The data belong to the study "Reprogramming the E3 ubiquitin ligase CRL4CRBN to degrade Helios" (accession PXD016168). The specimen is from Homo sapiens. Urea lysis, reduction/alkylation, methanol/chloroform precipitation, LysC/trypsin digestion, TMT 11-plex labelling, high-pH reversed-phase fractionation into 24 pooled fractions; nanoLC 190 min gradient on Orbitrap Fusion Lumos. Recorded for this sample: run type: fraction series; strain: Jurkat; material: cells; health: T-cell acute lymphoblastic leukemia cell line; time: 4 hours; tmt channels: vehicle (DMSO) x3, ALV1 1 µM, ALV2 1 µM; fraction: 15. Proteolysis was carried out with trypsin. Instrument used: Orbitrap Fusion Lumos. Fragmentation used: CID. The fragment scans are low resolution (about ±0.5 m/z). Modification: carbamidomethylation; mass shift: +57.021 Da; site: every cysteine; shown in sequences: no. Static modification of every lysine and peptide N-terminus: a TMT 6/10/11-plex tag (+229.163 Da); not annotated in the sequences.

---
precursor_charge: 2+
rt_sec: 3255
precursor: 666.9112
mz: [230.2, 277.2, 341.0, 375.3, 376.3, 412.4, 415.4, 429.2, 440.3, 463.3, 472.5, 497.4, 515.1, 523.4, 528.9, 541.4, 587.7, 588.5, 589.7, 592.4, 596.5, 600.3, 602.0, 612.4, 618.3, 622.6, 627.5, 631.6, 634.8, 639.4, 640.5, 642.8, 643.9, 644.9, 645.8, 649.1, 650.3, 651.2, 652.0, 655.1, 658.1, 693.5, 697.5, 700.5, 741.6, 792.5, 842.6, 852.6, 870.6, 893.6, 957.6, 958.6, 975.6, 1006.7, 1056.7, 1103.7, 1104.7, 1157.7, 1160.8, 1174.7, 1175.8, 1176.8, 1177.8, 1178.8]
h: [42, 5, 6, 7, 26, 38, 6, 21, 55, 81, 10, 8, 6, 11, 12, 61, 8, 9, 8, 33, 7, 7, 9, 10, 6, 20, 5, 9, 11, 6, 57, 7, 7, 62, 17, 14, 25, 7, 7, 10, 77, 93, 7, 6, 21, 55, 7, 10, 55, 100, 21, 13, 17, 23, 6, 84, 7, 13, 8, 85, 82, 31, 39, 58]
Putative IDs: {"PITVTESK": "99%"}
PTMs: only the fixed ones; Formula: C54[13C]8H107N11[15N]2O18; Theoretical neutral mass: 1331.8066 Da; Explained intensity: 52%; Taxon: Homo sapiens; Neutral mass: 1331.808 Da; Stretches of unproven order: none
Ion assignments: 376.3 = y1; 412.4 = a2; 440.3 = b2; 463.3 = y2; 523.4 = b3-H2O; 541.4 = b3; 592.4 = y3; 612.4 = a4; 622.6 = b4-H2O; 640.5 = b4; 658.1 = p-H2O^2+; 693.5 = y4; 741.6 = b5; 792.5 = y5; 842.6 = a6; 852.6 = b6-H2O; 870.6 = b6; 893.6 = y6; 957.6 = b7; 958.6 = b7 isotope; 1006.7 = y7